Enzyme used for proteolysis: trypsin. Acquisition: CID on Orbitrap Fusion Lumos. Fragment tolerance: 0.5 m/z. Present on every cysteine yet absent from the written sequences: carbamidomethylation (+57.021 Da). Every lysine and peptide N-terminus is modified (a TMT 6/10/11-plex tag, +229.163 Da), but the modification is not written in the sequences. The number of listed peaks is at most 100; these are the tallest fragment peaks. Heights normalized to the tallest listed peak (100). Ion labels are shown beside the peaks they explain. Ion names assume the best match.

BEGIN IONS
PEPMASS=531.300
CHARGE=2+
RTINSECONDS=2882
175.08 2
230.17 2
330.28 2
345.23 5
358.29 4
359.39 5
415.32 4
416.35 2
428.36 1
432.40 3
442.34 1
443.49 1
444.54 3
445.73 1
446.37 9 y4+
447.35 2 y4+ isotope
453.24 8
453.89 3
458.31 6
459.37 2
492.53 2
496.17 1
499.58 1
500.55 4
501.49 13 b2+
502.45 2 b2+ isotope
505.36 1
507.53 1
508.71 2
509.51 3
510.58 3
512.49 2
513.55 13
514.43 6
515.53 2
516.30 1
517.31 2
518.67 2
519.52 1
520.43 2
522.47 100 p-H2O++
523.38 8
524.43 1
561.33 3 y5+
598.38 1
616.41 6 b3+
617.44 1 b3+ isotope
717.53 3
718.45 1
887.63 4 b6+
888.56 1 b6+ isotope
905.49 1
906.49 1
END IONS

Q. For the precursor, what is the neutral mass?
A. The expression (m/z − 1.00728) × 2 evaluates to 1060.585 Da.

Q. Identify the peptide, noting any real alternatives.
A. DRDTVAR
Probability correct: 90%

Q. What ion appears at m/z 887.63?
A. The signal at m/z 887.63 is annotated b6+: the first 6 residues (DRDTVA), charge 1+.

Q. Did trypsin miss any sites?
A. Yes, 1: after R2.

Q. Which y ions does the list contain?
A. y4 and y5.

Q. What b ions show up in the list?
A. b2, b3 and b6.